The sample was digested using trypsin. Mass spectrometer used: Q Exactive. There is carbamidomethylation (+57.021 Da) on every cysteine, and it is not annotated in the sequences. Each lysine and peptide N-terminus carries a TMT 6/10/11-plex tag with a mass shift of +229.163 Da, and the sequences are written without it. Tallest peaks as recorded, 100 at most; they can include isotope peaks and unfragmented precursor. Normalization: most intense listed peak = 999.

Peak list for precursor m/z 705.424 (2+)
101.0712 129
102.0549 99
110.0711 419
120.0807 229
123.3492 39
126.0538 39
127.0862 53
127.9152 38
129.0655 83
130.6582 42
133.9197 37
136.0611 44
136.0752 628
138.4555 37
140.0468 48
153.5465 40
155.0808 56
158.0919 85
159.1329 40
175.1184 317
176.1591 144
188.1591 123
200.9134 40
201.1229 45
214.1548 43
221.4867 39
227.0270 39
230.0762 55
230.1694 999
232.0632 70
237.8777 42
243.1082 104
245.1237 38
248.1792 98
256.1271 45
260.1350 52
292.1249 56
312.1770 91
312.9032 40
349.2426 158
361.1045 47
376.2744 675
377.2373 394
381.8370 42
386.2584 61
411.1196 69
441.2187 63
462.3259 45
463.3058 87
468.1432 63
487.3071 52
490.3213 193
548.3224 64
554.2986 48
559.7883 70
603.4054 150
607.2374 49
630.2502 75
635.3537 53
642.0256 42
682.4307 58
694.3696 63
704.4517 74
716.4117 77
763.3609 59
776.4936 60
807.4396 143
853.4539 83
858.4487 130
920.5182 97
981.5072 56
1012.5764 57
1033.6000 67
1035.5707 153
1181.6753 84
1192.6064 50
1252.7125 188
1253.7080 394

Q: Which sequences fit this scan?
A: FILTASGDK 98%

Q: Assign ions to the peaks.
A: imm. F 120.0807, cleaved tag 230.1694, a1 349.2426, y1 376.2744, b1 377.2373, a2 462.3259, b2 490.3213, y3 548.3224, b3 603.4054, y4 635.3537, y6 807.4396, y7 920.5182, y8 1033.6000

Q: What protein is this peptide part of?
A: Actin-interacting protein 1 (NEMVEDRAFT_v1g164461, A7RZB4), residues 252 to 260.

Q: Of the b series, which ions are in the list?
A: b1, b2 and b3.